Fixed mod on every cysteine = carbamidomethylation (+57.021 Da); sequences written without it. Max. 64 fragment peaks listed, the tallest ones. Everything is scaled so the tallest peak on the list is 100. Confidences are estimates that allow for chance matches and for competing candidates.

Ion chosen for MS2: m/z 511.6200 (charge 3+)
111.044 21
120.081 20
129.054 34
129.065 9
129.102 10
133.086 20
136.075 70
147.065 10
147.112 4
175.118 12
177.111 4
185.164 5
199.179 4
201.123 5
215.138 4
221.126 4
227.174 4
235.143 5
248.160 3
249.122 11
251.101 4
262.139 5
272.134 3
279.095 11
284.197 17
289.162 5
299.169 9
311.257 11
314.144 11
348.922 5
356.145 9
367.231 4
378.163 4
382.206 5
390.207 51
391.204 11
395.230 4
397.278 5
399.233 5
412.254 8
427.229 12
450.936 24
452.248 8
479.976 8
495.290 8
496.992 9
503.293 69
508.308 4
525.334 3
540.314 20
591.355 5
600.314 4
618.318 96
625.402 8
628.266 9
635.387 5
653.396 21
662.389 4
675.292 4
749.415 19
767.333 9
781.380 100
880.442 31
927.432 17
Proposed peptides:
1. GAQGILLVYDITNR: 99%
Mods: none
Monoisotopic mass: 1531.8358 Da
Cleavages seen: 11 of 13
Precursor neutral mass: 1531.838 Da
Residues the ladder does not order: G1-A2, Q3-G4
Fragment annotation: 129.065 (b(2)), 136.075 (imm. Y), 175.118 (y(1)), 199.179 (int(IL-CO)), 215.138 (int(IT)), 227.174 (int(IL)), 251.101 (int(YD-CO)), 272.134 (y(2)-NH3), 279.095 (int(YD)), 284.197 (int(GIL)), 289.162 (y(2)), 299.169 (int(QGI)), 314.144 (b(4)), 378.163 (int(VYD)), 390.207 (y(3)), 397.278 (int(GILL)), 399.233 (a(5)), 412.254 (int(QGIL)), 427.229 (b(5)), 503.293 (y(4)), 540.314 (b(6)), 600.314 (y(5)-H2O), 618.318 (y(5)), 625.402 (a(7)), 635.387 (b(7)-H2O), 653.396 (b(7)), 781.380 (y(6)), 880.442 (y(7))

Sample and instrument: The biological source of the sample is Homo sapiens. Digestion: trypsin. Frag. method: HCD.